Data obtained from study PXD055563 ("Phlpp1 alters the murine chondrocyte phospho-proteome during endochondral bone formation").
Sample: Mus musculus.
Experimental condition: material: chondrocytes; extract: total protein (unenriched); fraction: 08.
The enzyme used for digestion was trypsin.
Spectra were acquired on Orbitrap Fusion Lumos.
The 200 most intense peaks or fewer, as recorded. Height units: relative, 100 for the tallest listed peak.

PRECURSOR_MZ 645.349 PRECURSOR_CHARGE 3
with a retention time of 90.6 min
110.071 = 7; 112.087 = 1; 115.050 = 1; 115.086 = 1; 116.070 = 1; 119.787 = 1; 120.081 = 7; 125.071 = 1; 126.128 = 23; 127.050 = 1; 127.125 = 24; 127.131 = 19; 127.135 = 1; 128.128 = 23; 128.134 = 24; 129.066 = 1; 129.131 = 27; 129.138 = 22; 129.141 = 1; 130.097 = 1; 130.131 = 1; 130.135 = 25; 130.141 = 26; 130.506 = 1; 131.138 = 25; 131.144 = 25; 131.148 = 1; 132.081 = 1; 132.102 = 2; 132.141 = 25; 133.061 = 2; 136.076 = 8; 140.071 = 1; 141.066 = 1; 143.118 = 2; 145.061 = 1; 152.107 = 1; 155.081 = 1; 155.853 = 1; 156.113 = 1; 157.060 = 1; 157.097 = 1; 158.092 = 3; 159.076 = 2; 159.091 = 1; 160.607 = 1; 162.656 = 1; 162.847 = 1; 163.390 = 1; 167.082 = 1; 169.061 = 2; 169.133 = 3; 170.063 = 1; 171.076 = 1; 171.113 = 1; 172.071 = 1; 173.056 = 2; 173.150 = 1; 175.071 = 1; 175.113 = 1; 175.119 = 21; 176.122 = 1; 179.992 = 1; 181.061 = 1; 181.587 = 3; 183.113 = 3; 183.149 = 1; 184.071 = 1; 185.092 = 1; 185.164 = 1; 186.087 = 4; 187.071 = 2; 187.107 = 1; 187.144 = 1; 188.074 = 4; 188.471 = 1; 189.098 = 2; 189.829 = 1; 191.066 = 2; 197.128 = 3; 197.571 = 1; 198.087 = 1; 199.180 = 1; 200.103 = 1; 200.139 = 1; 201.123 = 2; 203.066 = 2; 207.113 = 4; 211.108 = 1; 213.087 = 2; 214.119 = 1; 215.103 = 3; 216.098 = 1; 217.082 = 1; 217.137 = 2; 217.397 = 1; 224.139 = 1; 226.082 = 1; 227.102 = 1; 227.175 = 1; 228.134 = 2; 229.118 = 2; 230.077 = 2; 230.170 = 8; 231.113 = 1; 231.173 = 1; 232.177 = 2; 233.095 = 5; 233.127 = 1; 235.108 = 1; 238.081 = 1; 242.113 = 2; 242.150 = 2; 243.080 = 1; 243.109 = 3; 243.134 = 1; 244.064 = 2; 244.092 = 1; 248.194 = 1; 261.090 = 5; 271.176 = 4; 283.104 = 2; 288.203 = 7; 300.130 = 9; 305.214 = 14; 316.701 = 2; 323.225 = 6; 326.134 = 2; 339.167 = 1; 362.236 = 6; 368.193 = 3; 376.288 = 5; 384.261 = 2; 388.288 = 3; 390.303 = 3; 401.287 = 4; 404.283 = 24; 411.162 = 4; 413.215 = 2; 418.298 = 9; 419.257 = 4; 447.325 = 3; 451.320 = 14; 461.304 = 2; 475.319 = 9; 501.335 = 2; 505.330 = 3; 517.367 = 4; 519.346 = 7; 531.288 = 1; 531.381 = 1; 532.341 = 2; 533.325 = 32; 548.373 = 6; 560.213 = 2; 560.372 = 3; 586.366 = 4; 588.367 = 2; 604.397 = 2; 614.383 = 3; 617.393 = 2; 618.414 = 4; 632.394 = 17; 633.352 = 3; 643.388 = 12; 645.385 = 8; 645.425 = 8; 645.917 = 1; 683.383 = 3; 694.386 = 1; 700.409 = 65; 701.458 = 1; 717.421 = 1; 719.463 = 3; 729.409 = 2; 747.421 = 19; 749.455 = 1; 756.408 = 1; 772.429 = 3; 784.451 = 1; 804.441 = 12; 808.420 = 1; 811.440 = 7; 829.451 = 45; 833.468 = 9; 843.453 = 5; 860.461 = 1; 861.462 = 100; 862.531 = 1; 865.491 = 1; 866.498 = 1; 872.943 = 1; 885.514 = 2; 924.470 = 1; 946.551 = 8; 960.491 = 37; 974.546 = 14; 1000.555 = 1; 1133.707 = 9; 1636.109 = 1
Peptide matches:
  [TMTpro]-VEVDGGIMEGGGQILR	0.99
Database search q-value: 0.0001
Precursor neutral mass: 1933.025 Da
Residues the ladder does not order: G12-Q13
Fragment matches: y1 (175.12), y2 (288.20), y3 (401.29), y5 (586.37), y6 (643.39), y7 (700.41), y8 (829.45), y9 (960.49), b1 (404.28), b2 (533.33), b3 (632.39), b4 (747.42), b5 (804.44), b6 (861.46), b7 (974.55), y1-NH3 (158.09), y2-NH3 (271.18), y3-NH3 (384.26), y7-NH3 (683.38), y8-H2O (811.44), b3-H2O (614.38), b4-H2O (729.41), b6-H2O (843.45), a1 (376.29), a2 (505.33), a3 (604.40), a6 (833.47), a7 (946.55), int. GG (115.05), int. GI-CO (143.12), int. DG-CO (145.06), int. EG-CO (159.08), int. EG-H2O (169.06), int. GI (171.11), int. GGG (172.07), int. DG (173.06), int. GQ (186.09), int. EG (187.07), int. VD-CO (187.11), int. IL-CO (199.18), int. EV-CO (201.12), int. EV-H2O (211.11), int. VD (215.10), int. EGG-H2O (226.08), int. IL (227.18), int. GGI (228.13), int. EV (229.12), int. DGG (230.08), int. ME-CO (233.10), int. QI (242.15), int. ME-H2O (243.08), int. GGQ (243.11), int. EGG (244.09), int. ME (261.09), int. GGGQ (300.13), immonium R-NH3 (112.09), tag ion (305.21), tag reporter (126.13), tag reporter (127.13), tag reporter (127.13), tag reporter (127.14), tag reporter (128.13), tag reporter (128.13), tag reporter (129.13), tag reporter (129.14), tag reporter (129.14), tag reporter (130.13), tag reporter (130.14), tag reporter (130.14), tag reporter (131.14), tag reporter (131.14), tag reporter (131.15), tag reporter (132.14), y1 iso1 (176.12)